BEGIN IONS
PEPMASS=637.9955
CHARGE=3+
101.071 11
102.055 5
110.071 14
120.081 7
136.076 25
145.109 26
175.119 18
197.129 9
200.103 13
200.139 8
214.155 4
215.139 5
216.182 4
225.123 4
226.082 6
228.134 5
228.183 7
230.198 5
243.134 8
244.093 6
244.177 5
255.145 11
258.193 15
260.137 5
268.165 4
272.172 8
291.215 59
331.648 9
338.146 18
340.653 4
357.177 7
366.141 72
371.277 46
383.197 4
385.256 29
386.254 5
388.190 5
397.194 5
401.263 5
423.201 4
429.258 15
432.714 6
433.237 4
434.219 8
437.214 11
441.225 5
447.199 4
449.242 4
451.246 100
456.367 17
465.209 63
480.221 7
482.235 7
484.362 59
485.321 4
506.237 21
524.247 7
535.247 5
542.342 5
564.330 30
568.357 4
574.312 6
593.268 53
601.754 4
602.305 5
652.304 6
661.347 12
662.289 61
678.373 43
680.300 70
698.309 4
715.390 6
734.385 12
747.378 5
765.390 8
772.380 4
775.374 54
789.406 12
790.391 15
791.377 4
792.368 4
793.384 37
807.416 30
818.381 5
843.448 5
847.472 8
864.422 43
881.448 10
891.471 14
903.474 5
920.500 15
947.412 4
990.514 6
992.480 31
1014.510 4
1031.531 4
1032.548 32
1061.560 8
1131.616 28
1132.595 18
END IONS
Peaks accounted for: 101.071 [Q immonium], 102.055 [E immonium], 110.071 [H immonium], 145.109 [tag ion], 200.103 [int AQ], 200.139 [int VQ-CO], 215.139 [int LE-CO], 225.123 [int LE-H2O], 226.082 [int EN-H2O], 228.134 [int VQ], 243.134 [int LE], 244.093 [int EN], 291.215 [y1], 331.648 [b6-H2O^2+], 338.146 [a3], 340.653 [b6^2+], 357.177 [int LEN], 366.141 [b3], 388.190 [b7-H2O^2+], 397.194 [b7^2+], 432.714 [b8^2+], 433.237 [y2-H2O], 434.219 [y2-NH3], 437.214 [a4], 447.199 [b4-H2O], 451.246 [y2], 465.209 [b4], 480.221 [int DHVQ], 564.330 [y3], 593.268 [b5], 652.304 [a6], 661.347 [y4-NH3], 662.289 [b6-H2O], 678.373 [y4], 680.300 [b6], 715.390 [y11-H2O^2+], 765.390 [a7], 775.374 [b7-H2O], 789.406 [y5-H2O], 790.391 [y5-NH3], 793.384 [b7], 807.416 [y5], 864.422 [b8], 903.474 [y6-NH3], 920.500 [y6], 992.480 [b9], 1031.531 [y7-NH3]
Candidate peptides:
1. (ac)-ADHVQSLAQLENLC(cam)K(itraq4)	99%
Modified residues: acetylation on the N-terminus, carbamidomethylation on C14 and an iTRAQ 4-plex tag on K15
Calculated mass: 1910.9642 Da
Cleavages seen: 12 of 14
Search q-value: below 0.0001
Protein's organism: Mus musculus
Neutral mass: 1910.965 Da

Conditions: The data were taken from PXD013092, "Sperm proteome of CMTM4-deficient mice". Sampled organism(s): Mus musculus. Experimental condition: material: sperm; itraq mix: Cmtm4 knockout and wild type. Digestion was done with trypsin. Data were collected on Q Exactive.